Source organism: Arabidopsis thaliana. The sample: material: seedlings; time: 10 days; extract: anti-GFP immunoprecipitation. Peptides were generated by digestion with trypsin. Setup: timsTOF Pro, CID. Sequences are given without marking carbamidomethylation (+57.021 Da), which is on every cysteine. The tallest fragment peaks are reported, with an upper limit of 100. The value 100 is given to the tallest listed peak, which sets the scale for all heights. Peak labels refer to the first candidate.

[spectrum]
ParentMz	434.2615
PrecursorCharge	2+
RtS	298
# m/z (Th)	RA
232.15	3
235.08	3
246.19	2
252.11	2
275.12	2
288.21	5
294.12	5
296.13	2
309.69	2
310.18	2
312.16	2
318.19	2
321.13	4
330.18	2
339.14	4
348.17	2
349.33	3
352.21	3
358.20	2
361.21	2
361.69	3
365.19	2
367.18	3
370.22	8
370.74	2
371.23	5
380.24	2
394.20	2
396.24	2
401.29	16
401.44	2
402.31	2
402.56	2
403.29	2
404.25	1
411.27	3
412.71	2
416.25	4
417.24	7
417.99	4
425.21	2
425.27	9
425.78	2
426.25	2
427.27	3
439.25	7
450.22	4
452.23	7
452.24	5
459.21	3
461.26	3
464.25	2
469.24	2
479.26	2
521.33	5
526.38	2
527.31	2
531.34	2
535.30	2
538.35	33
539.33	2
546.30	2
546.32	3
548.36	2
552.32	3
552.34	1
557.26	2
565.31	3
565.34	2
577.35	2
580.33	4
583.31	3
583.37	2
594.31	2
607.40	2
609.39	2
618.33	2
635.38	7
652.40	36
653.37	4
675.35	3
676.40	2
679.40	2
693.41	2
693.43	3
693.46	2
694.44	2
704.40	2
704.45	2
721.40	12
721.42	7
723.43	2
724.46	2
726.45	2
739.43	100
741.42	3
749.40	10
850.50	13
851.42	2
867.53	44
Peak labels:
ion	m/z
y(2)	288.21
y(3)	401.29
y(4)	538.35
y(5)	652.40
y(6)	739.43
y(6)^2	370.22
b(3)	330.18
b(5)	580.33
b(6)	693.41
y(4)-NH3	521.33
y(5)-NH3	635.38
y(5)-NH3^2	318.19
y(6)-H2O	721.42
y(6)-H2O^2	361.21
b(3)-H2O	312.16
b(4)-NH3	450.22
precursor-H2O^2	425.27
precursor	867.53
internal SNHL	452.23
Top hit: KSNHLLR [confident, 98%]
PTMs: none
Formula: C37H66N14O10
Theoretical neutral mass: 866.5086 Da
Mass error: -0.2 ppm
Backbone bonds with an ion: 6 of 6
Source protein: Small ribosomal subunit protein eS8z (RPS8A, Q93VG5)
Species: Arabidopsis thaliana
Measured neutral mass: 866.508 Da